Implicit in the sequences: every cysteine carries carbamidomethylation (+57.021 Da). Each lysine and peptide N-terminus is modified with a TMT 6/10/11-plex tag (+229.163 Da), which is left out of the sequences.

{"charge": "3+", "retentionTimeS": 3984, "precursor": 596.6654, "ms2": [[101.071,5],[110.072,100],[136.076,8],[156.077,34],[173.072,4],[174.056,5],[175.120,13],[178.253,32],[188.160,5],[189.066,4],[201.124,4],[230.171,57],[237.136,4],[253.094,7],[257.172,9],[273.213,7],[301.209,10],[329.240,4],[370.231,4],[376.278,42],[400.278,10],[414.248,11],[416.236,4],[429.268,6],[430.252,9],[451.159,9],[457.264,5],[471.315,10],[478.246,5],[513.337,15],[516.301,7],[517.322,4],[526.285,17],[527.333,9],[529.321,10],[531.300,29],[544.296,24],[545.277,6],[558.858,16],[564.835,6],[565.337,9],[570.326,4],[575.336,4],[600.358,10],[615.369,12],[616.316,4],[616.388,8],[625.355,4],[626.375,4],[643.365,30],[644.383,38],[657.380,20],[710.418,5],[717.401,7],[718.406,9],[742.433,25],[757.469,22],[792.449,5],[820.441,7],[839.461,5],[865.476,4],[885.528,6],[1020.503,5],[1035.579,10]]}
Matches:
* AQ(deam)TIIQENM(ox)HK	very high, 98%
Chemical formula: C71[13C]8H132N18[15N]2O24S
Calculated monoisotopic mass: 1786.9653 Da
Bond coverage: 8 of 10
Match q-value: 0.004
Protein match: ATP-dependent zinc metalloprotease FtsH (ftsH, B8FZD0)
Residues: 563-573
Precursor neutral mass: 1786.974 Da
Residues the ladder does not order: E7-M9
Labelled peaks: immonium Q (101.071), immonium H (110.072), tag ion (230.171), y2++ (257.172), a1 (273.213), b1 (301.209), y1 (376.278), b2 (430.252), internal-Q(deam)TII (457.264), y2 (513.337), b3 (531.300), parent-CH4SO+++ (575.336), a4 (616.388), b4-H2O (626.375), b4 (644.383), y4-CH4SO (710.418), b5 (757.469), y5-CH4SO (839.461), b6 (885.528)

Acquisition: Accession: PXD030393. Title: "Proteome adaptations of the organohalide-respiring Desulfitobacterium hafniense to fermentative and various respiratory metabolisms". In terms of species, the sample is from Desulfitobacterium hafniense DCB-2. Conditions of this sample: strain: DCB-2; material: cells; extract: OFF-Gel peptide fraction; fraction: 05. The proteins had been digested by trypsin. Fragmentation by HCD; spectra measured on Orbitrap Fusion Lumos.